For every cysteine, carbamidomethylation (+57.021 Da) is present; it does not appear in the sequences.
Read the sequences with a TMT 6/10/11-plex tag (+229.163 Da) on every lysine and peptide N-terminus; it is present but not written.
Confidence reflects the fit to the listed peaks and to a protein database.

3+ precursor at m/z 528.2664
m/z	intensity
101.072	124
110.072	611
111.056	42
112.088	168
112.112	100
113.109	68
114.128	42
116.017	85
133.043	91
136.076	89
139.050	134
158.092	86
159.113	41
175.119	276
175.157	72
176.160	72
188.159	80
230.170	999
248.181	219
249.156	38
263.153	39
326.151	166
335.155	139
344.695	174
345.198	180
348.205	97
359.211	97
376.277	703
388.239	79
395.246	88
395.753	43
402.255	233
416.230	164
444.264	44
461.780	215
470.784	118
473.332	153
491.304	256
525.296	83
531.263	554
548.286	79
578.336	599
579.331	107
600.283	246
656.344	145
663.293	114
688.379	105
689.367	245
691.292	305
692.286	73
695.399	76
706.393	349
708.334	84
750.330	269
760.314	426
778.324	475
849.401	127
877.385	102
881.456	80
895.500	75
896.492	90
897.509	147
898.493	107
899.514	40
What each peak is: y1 +K (376.28); y2 +D (491.30); y3 +S (578.34); y4 +Q (706.39); b1 +E (359.21); b2 +G (416.23); b3 +D (531.26); b4 +C (691.29); b5 +S (778.32); b6 +V (877.39); y4-18 (688.38); y4-17 (689.37); y4-18^2+ (344.70); b5-18 (760.31); a2 (388.24); a4 (663.29); a5 (750.33); a6 (849.40); immonium Q (101.07); immonium C(cam) (133.04); intact tag (230.17)
Top candidate: EGDCSVQSDK
How sure: very high
Alternatives: none
Mods: only the fixed ones
Calculated monoisotopic mass: 1581.7710 Da
Precursor mass error: +4.0 ppm
Matched intensity: 55%
Backbone bonds with an ion: 9 of 9
From protein: Cystatin kininogen-type domain-containing protein (KNG1, A0ABI7ZEX4)
Protein positions: 80-89
Protein's organism: Felis catus
Order not shown by the fragments: none

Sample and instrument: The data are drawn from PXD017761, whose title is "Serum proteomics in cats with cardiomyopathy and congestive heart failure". Source organism: Felis catus. Protein digestion was performed with trypsin. The mass spectrometer used for acquisition was Q Exactive.